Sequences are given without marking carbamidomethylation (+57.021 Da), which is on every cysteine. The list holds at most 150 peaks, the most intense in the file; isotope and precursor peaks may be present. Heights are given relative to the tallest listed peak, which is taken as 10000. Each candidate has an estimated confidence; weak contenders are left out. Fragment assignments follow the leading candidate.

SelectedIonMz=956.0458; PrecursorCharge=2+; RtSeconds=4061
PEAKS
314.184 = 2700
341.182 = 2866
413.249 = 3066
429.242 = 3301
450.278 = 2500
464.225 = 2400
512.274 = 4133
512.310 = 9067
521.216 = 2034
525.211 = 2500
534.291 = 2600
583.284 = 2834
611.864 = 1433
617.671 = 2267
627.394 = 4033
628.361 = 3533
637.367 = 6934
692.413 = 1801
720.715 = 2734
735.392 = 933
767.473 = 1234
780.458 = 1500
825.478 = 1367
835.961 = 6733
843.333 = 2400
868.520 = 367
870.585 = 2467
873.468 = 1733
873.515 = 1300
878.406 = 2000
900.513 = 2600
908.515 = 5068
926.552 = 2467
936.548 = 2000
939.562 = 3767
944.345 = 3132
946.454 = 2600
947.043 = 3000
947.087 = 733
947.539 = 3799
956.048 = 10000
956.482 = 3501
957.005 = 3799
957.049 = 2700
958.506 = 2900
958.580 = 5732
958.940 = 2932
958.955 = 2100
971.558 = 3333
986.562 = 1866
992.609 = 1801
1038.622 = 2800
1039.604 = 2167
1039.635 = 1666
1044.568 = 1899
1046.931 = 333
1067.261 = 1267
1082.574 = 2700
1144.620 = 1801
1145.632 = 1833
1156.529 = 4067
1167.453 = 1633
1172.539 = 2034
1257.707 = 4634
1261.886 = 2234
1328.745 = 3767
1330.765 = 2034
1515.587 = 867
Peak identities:
ion	m/z
y4	429.242
y8	873.468
y9	986.562
y11	1144.620
y12	1257.707
y13	1328.745
b4	413.249
b5	512.310
b8	767.473
b9	868.520
b11	1038.622
y3-NH3	341.182
y5-H2O	512.274
b7-NH3	637.367
b10-NH3	908.515
prec-H2O++	947.043
prec-NH3++	947.539
prec++	956.048
y11 isotope	1145.632
Possible sequences:
* VAAK(+43.01)VAALTGLPFVTAPNK | 90%
Theoretical neutral mass: 1910.0989 Da
Intensity explained: 37%

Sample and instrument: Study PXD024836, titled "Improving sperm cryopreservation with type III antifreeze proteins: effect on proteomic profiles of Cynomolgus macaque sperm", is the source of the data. Recorded for this sample: organism: Macaca fascicularis; material: sperm. Peptides were produced with trypsin as the protease. The spectra were recorded on timsTOF Pro.